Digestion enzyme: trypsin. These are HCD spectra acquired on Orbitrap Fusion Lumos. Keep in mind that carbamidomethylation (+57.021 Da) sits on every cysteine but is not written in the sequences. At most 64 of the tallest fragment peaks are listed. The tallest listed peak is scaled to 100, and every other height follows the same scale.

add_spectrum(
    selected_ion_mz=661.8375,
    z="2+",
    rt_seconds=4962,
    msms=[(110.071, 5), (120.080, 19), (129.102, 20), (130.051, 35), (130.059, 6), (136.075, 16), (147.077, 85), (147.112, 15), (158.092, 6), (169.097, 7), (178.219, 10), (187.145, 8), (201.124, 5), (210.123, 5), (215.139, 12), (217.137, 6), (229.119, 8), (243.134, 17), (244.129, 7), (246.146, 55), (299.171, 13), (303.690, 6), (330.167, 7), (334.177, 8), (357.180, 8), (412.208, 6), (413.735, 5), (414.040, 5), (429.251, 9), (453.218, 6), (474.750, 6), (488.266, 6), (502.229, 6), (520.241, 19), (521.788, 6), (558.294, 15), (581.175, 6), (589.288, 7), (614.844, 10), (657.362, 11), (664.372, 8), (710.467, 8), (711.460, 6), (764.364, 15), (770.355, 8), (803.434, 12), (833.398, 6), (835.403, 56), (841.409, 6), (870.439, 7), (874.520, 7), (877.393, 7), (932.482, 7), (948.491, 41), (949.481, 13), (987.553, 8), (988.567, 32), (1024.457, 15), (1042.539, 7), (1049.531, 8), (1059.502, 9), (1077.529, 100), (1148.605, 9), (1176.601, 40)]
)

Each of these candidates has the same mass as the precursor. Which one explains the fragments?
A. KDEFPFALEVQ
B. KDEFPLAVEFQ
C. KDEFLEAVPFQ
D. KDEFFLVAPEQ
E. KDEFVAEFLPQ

Option A: KDEFPFALEVQ.

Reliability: 99%
Fragment ions: {"immonium F": 120.080, "y_1-17": 130.051, "y_1": 147.077, "internal LE-28": 215.139, "y_2-17": 229.119, "internal LE": 243.134, "b_2": 244.129, "y_2": 246.146, "y_3-18": 357.180, "internal PFAL": 429.251, "b_8^2": 474.750, "b_4-18": 502.229, "b_4": 520.241, "internal PFALE": 558.294, "internal PFALEV": 657.362, "b_6": 764.364, "y_7": 803.434, "b_7": 835.403, "y_8-18": 932.482, "b_8": 948.491, "a_9": 1049.531, "b_9": 1077.529, "a_10": 1148.605, "b_10": 1176.601}